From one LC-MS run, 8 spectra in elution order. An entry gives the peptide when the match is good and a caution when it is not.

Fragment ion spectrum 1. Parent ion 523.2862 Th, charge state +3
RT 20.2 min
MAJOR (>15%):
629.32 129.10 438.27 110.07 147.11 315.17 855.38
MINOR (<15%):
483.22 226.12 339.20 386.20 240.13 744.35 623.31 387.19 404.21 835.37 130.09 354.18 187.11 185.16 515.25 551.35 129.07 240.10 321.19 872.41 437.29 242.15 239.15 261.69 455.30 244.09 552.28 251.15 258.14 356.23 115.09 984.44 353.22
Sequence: QKVVLQQDPQQEK (99%)
Calculated monoisotopic mass: 1566.8366 Da; Mass error: +0.1 ppm; Bond coverage: 7 of 12; Residues the ladder does not order: Q1-V3, L5-Q6, P9-Q10, Q11-E12
Fragment matches: 129.10 y1-H2O+; 130.09 y1-NH3+; 147.11 y1+; 226.12 PQ internal; 239.15 b2-H2O+; 240.13 b2-NH3+; 242.15 LQ internal; 244.09 QD internal; 258.14 y2-H2O+; 315.17 y5++; 339.20 b3-NH3+; 354.18 PQQ internal; 356.23 b3+; 386.20 y3-H2O+; 387.19 y3-NH3+; 404.21 y3+; 437.29 b4-H2O+; 438.27 b4-NH3+; 455.30 b4+; 483.22 PQQE internal; 515.25 y4-NH3+; 551.35 b5-NH3+; 629.32 y5+; 744.35 y6+; 855.38 y7-NH3+; 872.41 y7+

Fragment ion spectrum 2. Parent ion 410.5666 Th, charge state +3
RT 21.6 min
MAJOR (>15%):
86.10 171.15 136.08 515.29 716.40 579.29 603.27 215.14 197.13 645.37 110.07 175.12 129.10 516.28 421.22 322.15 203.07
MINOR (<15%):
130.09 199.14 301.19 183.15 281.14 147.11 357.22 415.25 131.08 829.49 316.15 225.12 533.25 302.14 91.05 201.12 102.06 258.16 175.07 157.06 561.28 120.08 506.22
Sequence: VVSDLASRTPGK (99%)
Calculated monoisotopic mass: 1228.6776 Da; Mass error: +0.3 ppm; Bond coverage: 6 of 11; Residues the ladder does not order: S3-D4, S7-T9, P10-G11
Fragment matches: 86.10 L/I immonium; 129.10 y1-H2O+; 130.09 y1-NH3+; 147.11 y1+; 171.15 a2+; 199.14 b2+; 301.19 y3+; 316.15 SDL internal; 415.25 y8++; 516.28 y10++; 645.37 y6+; 716.40 y7+; 829.49 y8+

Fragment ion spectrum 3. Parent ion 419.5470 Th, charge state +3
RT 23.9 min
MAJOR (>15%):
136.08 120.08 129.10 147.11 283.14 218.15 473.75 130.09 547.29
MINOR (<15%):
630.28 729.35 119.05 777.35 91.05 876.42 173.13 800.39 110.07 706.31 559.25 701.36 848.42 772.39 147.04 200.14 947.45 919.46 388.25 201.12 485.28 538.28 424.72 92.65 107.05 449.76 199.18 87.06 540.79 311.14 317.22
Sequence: YFTERGDAVAK (99%)
Calculated monoisotopic mass: 1255.6197 Da; Mass error: -0.4 ppm; Bond coverage: 6 of 10; Residues the ladder does not order: T3-D7
Fragment matches: 120.08 F immonium; 129.10 y1-H2O+; 130.09 y1-NH3+; 136.08 Y immonium; 147.11 y1+; 200.14 y2-H2O+; 201.12 y2-NH3+; 218.15 y2+; 283.14 a2+; 311.14 b2+; 317.22 y3+; 388.25 y4+; 473.75 y9++; 485.28 y5-H2O+; 538.28 y10-H2O++; 547.29 y10++

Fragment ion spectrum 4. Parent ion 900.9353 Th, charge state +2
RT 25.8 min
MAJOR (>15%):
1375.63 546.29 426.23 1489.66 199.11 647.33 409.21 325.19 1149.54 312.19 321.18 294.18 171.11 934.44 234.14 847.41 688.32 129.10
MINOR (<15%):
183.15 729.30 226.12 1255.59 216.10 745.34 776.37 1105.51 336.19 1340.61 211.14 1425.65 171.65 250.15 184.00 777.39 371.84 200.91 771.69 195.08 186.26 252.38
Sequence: TPLNEGVDPASTQGAESK (60%)
Fragment matches: 129.10 y1-H2O+; 171.11 a2+; 183.15 PL-CO internal; 199.11 b2+; 211.14 PL internal; 234.14 y2+; 294.18 b3-H2O+; 312.19 b3+; 325.19 PLN internal; 409.21 b4-NH3+; 426.23 b4+; 688.32 y14++; 745.34 y15++; 1375.63 y14+; 1489.66 y15+

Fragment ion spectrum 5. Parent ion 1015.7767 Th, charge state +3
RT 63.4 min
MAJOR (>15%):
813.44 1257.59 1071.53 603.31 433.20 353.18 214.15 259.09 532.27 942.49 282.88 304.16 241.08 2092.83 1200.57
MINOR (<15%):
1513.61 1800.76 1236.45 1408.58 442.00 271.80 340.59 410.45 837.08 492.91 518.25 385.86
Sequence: QLQEEEEKEEEEEEGEEEPLAVEER (90%)
Calculated monoisotopic mass: 3044.3106 Da; Mass error: -0.8 ppm; Bond coverage: 9 of 24; Residues the ladder does not order: Q1-E14, P19-L20, E24-R25
Fragment matches: 214.15 a2+; 241.08 EE-H2O internal; 259.09 EE internal; 304.16 y2+; 353.18 b3-NH3+; 433.20 y3+; 532.27 y4+; 603.31 y5+; 813.44 y7+; 942.49 y8+; 1071.53 y9+; 1200.57 y10+; 1257.59 y11+; 1513.61 b12-NH3+

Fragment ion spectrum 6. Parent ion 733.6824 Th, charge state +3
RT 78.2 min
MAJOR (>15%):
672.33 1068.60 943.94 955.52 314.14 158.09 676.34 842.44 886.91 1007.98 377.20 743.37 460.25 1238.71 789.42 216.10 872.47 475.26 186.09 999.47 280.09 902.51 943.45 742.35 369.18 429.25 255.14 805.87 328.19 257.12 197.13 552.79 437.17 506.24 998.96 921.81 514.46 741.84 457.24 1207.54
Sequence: NAQLYQQAVRDYENETEK (90%)
Calculated monoisotopic mass: 2198.0240 Da; Mass error: +0.6 ppm; Bond coverage: 5 of 17; Residues the ladder does not order: N1-A2, Y5-N14, T16-K18
Fragment matches: 158.09 a2+; 186.09 b2+; 314.14 b3+; 377.20 y3+; 506.24 y4+; 886.91 y14++; 943.45 y15++; 998.96 y16-NH3++; 999.47 y16-NH3++ 13C

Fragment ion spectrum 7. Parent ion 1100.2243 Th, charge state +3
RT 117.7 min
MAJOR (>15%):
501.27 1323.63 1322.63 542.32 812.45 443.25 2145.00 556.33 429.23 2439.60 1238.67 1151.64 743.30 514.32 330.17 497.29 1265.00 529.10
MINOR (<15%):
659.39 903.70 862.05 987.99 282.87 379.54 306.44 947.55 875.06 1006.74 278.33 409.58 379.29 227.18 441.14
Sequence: LVTDLIPWDAGTDNGVTYESPNKPTIPQEK (60%)
Fragment matches: 227.18 LI internal; 330.17 TDL internal; 429.23 b4+; 443.25 TDLI internal; 501.27 y4+; 514.32 a5+; 542.32 b5+; 812.45 y7+; 1151.64 y10+; 1238.67 y11+; 1322.63 y24++

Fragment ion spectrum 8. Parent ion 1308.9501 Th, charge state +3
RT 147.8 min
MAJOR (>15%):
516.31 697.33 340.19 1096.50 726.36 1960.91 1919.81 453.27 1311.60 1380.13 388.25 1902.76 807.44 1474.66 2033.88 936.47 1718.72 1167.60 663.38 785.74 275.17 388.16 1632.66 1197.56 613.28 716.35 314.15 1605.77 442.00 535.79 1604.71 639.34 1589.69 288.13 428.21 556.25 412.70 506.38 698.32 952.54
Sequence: GELQTWPELLPQLC[Carbamidomethyl]NLLNSEDYNTC[Carbamidomethyl]EGSFGALQK (90%)
Calculated monoisotopic mass: 3923.8346 Da; Mass error: -1.6 ppm; Bond coverage: 16 of 33; Residues the ladder does not order: G1-Q4, T5-W6, P7-L10, P11-L17, N18-S19, G27-S28, G30-A31, Q33-K34
Fragment matches: 275.17 y2+; 288.13 TW internal; 340.19 PEL internal; 388.16 LC[Carbamidomethyl]N internal; 388.25 y3+; 428.21 b4+; 453.27 PELL internal; 516.31 y5+; 613.28 PQLC[Carbamidomethyl]N internal; 663.38 y6+; 697.33 b6-H2O+; 698.32 b6-NH3+; 726.36 PQLC[Carbamidomethyl]NL internal; 807.44 y8+; 936.47 y9+; 1096.50 y10+; 1167.60 b10+; 1197.56 y11+; 1311.60 y12+; 1474.66 y13+; 1589.69 y14+; 1605.77 y28++; 1718.72 y15+; 1902.76 y17-NH3+; 1919.81 y17+

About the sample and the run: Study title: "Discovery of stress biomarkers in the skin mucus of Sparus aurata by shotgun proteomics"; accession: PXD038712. The biological material was derived from Sparus aurata. Sample conditions: material: skin mucus; treatment: hypoxia. Protease used: trypsin. Data acquired on Q Exactive.